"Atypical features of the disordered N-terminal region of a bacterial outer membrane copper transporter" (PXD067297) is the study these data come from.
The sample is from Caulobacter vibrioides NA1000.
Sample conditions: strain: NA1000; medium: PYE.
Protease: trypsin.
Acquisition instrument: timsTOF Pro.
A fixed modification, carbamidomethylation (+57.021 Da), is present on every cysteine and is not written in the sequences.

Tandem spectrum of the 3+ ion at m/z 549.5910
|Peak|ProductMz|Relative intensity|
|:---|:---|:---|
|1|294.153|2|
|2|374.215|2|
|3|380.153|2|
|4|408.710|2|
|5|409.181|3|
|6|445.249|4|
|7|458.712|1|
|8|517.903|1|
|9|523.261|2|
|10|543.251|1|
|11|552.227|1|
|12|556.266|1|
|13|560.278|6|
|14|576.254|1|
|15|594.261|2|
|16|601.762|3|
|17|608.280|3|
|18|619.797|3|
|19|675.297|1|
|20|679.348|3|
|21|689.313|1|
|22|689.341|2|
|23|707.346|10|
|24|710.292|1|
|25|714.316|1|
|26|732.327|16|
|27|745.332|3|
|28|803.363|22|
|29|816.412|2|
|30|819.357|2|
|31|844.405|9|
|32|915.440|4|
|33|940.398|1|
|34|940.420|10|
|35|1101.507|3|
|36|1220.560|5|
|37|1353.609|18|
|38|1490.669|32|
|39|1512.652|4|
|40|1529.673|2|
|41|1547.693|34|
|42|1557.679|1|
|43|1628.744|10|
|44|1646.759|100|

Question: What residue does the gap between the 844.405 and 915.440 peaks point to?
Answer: With a residue mass of 71.037, alanine (A) matches the gap of 71.035.

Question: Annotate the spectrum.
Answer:
374.22 → y3 +AQR
445.25 → y4 +A
560.28 → y5 +D
675.30 → y6 +D
732.33 → y7 +G
803.36 → y8 +A
940.42 → y9 +H
619.80 → y12²⁺ +QGL
1353.61 → y13 +D
1490.67 → y14 +H
1547.69 → y15 +G
294.15 → b3 +VGH
409.18 → b4 +D
594.26 → b6 +QG
707.35 → b7 +L
844.41 → b8 +H
915.44 → b9 +A
601.76 → b12²⁺ +GDD
543.25 → y5-NH3
714.32 → y7-H2O
1529.67 → y15-H2O
576.25 → b6-H2O
689.34 → b7-H2O
679.35 → a7
816.41 → a8
1646.76 → parent

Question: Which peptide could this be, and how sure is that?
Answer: VGHDQGLHAGDDAAQR [0.99]

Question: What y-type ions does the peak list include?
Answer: y3, y4, y5, y6, y7, y8, y9, y12, y13, y14 and y15.

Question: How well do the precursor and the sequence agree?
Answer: Error -2.7 ppm vs. calculated m/z 549.5925.

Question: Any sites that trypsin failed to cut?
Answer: No site was missed.

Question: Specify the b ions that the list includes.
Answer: b3, b4, b6, b7, b8, b9 and b12.